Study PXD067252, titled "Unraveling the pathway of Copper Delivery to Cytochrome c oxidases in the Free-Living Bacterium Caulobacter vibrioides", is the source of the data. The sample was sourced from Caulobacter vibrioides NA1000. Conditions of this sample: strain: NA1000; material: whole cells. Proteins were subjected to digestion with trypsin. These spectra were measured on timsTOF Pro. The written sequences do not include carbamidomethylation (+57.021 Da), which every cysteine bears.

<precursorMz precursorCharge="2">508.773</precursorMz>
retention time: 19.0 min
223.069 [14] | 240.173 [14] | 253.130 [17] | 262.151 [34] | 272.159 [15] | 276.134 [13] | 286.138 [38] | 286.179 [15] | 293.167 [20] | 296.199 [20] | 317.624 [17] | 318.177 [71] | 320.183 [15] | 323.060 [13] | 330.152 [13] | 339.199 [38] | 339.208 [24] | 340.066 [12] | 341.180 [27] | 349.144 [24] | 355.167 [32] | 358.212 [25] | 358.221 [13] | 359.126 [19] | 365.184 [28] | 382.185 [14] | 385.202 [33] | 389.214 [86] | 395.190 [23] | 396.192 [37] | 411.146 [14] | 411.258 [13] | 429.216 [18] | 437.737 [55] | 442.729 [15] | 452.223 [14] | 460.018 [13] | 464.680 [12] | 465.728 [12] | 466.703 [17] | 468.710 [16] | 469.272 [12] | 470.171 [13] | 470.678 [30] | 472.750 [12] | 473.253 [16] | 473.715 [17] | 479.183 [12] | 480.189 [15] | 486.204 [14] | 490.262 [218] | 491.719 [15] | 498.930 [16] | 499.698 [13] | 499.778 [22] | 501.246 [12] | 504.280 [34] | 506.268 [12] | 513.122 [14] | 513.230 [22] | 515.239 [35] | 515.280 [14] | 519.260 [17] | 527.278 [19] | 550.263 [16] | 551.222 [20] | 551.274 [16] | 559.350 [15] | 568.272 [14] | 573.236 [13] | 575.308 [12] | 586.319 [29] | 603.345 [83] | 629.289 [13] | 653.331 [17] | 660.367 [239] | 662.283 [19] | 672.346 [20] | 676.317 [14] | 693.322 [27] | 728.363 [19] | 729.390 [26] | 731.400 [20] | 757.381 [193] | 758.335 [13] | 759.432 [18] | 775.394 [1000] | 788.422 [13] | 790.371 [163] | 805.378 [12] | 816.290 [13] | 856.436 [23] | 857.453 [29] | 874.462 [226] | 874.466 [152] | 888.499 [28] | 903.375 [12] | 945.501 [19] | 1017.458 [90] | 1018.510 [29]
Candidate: AAVN(deam)GLTAGGGK
Confidence: 99%
Calculated monoisotopic mass: 1015.5298 Da
Matched intensity: 56%
Species: Caulobacter vibrioides
Measured neutral mass: 1015.531 Da
Residues the ladder does not order: G9-K12
Matched peaks: 775.39 (y9); 660.37 (y8); 874.46 (y10); 490.26 (y6); 757.38 (y9-H2O); 389.21 (y5); 603.35 (y7); 318.18 (y4); 437.74 (y10(2+)); 286.14 (internal AVN(deam)); 396.19 (b5-H2O); 586.32 (y7-NH3); 293.17 (y7-H2O(2+)); 945.50 (y11); 527.28 (b6); 473.25 (y11(2+)); 272.16 (internal GLT)